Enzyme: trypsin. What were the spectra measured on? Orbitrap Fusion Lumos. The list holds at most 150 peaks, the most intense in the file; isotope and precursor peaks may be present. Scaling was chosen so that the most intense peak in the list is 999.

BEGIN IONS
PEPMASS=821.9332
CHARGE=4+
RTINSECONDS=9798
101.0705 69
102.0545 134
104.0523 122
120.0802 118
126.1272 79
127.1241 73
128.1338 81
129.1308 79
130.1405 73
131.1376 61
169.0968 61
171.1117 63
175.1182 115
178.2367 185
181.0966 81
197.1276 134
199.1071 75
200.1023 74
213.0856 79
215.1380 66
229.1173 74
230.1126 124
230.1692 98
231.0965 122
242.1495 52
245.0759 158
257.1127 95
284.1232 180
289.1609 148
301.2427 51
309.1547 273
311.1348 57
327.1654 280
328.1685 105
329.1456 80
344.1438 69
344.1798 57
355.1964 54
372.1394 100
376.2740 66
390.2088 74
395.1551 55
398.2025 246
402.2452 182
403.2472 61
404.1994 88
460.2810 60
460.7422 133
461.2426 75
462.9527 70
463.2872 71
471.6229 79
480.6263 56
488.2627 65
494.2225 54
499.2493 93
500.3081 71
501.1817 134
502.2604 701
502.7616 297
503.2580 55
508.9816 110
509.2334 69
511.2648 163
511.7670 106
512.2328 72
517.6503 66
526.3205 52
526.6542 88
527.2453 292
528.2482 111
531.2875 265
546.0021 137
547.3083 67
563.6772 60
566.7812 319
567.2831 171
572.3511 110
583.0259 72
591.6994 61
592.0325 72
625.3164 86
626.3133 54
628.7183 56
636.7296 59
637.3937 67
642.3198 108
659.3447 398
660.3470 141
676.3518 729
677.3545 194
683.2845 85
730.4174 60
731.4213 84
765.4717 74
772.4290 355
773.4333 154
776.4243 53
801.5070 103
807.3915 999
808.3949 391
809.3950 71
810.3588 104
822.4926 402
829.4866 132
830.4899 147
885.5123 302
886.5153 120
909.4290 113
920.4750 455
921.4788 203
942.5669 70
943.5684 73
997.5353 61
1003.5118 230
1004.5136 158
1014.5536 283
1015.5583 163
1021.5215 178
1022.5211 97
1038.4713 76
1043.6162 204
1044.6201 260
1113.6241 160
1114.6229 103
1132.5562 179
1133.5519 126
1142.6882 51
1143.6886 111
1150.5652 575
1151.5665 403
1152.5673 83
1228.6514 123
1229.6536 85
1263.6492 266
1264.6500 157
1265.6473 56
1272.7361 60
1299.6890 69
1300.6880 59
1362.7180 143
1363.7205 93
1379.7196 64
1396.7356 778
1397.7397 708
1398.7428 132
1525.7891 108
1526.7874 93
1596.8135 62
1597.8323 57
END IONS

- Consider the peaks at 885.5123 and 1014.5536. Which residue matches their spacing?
  It works out to 129.0413, which fits glutamate (E) (residue mass 129.0426).

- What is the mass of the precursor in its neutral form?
  From (m/z − 1.00728) × 4 we get 3283.704 Da.

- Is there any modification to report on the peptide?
  Yes - a TMT 6/10/11-plex tag on the N-terminus.

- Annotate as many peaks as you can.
  175.12 [y1+ +R], 289.16 [y2+ +N], 402.25 [y3+ +L], 531.29 [y4+ +E], 659.34 [y5+ +Q], 772.43 [y6+ +L], 885.51 [y7+ +L], 1014.55 [y8+ +E], 1113.62 [y9+ +V], 1228.65 [y10+ +D], 1299.69 [y11+ +A], 1396.74 [y12+ +P], 1525.79 [y13+ +E], 1596.81 [y14+ +A], 460.28 [b2+ +(tmt)-VM], 547.31 [b3+ +S], 676.35 [b4+ +E], 807.39 [b5+ +M], 920.48 [b6+ +L], 1021.52 [b7+ +T], 1150.57 [b8+ +E], 1263.65 [b9+ +L], 1362.72 [b10+ +V], 642.32 [y5-NH3+], 997.54 [y8-NH3+], 1379.72 [y12-NH3+], 1003.51 [b7-H2O+], 1132.56 [b8-H2O+], 301.24 [a1+], 169.10 [internal-PA], 171.11 [internal-PT-CO], 181.10 [internal-PT-H2O], 197.13 [internal-VP], 199.11 [internal-PT], 200.10 [internal-QA], 213.09 [internal-TE-H2O], 215.14 [internal-LT], 229.12 [internal-VE], 230.11 [internal-TQ], 231.10 [internal-TE], 242.15 [internal-LQ], 284.12 [internal-PAD], 309.15 [internal-PTQ-H2O], 311.13 [internal-QAE-H2O], 327.17 [internal-PTQ], 329.15 [internal-QAE], 344.14 [internal-DVE], 344.18 [internal-LTE], 398.20 [internal-PTQA], 512.23 [internal-PADVE], 527.25 [internal-PTQAE], 625.32 [internal-PADVEL], 101.07 [imm Q], 102.05 [imm E], 104.05 [imm M], 230.17 [intact tag], 126.13 [reporter], 127.12 [reporter], 128.13 [reporter], 129.13 [reporter], 130.14 [reporter], 131.14 [reporter], 328.17 [internal-PTQ iso1], 403.25 [y3+ iso1], 528.25 [internal-PTQAE iso1], 660.35 [y5+ iso1], 677.35 [b4+ iso1], 773.43 [y6+ iso1], 808.39 [b5+ iso1], 809.40 [b5+ iso2], 886.52 [y7+ iso1], 921.48 [b6+ iso1], 1004.51 [b7-H2O+ iso1], 1015.56 [y8+ iso1], 1022.52 [b7+ iso1], 1114.62 [y9+ iso1], 1133.55 [b8-H2O+ iso1], 1151.57 [b8+ iso1], 1152.57 [b8+ iso2], 1229.65 [y10+ iso1], 1264.65 [b9+ iso1], 1265.65 [b9+ iso2], 1300.69 [y11+ iso1], 1363.72 [b10+ iso1], 1397.74 [y12+ iso1], 1398.74 [y12+ iso2], 1526.79 [y13+ iso1]

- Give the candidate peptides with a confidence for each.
  (tmt)-VMSEMLTELVPTQAEPADVELLQELNR, near certain

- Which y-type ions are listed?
  y1, y2, y3, y4, y5, y6, y7, y8, y9, y10, y11, y12, y13 and y14.

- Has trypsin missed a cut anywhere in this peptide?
  Count: 0.

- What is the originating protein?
  Target of myb1 membrane trafficking protein (TOM1, A0ABI7Z3R3), residues 233 to 259.

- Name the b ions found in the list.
  b2, b3, b4, b5, b6, b7, b8, b9 and b10.